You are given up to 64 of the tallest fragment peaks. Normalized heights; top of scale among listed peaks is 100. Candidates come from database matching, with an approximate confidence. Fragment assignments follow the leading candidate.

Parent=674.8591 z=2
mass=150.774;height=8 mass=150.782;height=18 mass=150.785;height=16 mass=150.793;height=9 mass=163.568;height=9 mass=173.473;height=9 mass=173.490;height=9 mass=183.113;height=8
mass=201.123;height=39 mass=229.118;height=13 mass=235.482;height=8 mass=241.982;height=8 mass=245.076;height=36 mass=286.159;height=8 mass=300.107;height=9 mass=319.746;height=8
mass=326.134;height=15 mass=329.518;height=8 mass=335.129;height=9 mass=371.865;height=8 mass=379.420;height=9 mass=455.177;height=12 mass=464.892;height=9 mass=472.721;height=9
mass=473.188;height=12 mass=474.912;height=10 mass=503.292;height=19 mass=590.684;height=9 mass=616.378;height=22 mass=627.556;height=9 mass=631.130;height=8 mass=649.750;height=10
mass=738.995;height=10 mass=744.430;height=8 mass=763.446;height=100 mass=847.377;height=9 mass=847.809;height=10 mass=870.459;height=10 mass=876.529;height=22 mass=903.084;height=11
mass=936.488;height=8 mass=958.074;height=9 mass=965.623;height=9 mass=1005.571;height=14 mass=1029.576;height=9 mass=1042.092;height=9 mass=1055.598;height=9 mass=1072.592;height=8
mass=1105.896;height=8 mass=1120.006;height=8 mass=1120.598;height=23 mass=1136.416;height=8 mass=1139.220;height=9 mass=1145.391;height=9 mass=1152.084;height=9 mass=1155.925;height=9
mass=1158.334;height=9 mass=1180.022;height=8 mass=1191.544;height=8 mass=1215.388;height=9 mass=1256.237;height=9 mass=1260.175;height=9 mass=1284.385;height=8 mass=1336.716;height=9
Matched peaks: 201.123 a(2); 229.118 b(2); 326.134 b(3)-H2O; 455.177 b(4)-H2O; 473.188 b(4); 503.292 y(4); 616.378 y(5); 763.446 y(6); 876.529 y(7); 1005.571 y(8); 1120.598 y(9)
Peptide call: EVDEIFINTIR (99%)
Mods: none
Elemental formula: C60H97N15O20
Calculated mass: 1347.7034 Da
Explained intensity: 36%
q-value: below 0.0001
Protein: GMP synthase [glutamine-hydrolyzing] (CHLRE_02g092900v5, Q84UB2)
Position in protein: 436-446
Taxon: Chlamydomonas reinhardtii
Measured neutral mass: 1347.704 Da

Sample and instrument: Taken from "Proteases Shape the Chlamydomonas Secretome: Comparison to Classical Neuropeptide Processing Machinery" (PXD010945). Sample species: Chlamydomonas reinhardtii. Sample conditions: material: soluble secretome of mating gametes; extract: SDS-PAGE gel slice, tryptic digest. Protein digestion was performed with trypsin. Tandem mass spectra were obtained on Orbitrap Fusion.